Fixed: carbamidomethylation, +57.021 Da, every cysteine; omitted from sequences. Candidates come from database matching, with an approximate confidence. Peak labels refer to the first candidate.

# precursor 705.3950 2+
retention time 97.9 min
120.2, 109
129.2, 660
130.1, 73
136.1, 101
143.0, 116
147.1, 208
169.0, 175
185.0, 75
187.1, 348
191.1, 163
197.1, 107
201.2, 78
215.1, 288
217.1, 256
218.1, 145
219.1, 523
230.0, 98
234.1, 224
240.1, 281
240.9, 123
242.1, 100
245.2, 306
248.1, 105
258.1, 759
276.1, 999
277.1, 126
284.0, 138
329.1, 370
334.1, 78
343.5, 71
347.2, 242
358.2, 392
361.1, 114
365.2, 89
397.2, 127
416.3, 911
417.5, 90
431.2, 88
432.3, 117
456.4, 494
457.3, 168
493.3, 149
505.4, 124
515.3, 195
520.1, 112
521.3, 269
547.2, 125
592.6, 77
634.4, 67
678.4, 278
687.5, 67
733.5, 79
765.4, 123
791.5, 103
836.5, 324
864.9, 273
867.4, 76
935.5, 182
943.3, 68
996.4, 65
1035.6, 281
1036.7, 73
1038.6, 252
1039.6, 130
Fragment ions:
imm. F	120.2
imm. Y	136.1
y_1+	147.1
a_2+	191.1
b_2-H2O+	201.2
b_2+	219.1
y_2+ or a_3+	248.1
b_3-H2O+	258.1
b_3+	276.1
a_4+	347.2
y_4+	416.3
y_5+	515.3
y_6+	678.4
y_7+	791.5
a_8+	867.4
y_9+	1035.6
y_9+ isotope	1036.7
Peptide: AFGVPFIYVPATK
Conf.: confident
Other possibilities: none
Modifications: none; Elemental formula: C71H104N14O16; Calculated monoisotopic mass: 1408.7755 Da; Precursor mass error: -0.0 ppm; Backbone bonds with an ion: 8 of 12; From protein: Formyltetrahydrofolate deformylase (purU, I7FIK2); Protein's organism: Mycolicibacterium smegmatis; Order not fixed by the main ion series: A1-F2, P5-F6, P10-T12

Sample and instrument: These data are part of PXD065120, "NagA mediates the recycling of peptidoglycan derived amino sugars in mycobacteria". Biological source: Mycolicibacterium smegmatis. The sample: material: whole cells; medium: Middlebrook 7H9; time: mid-exponential phase (OD600 0.8); genotype: wild type. Digestion of the proteins employed trypsin. Instrument of acquisition: Orbitrap Fusion. Fragments were measured at unit resolution, so match them within 0.5 m/z.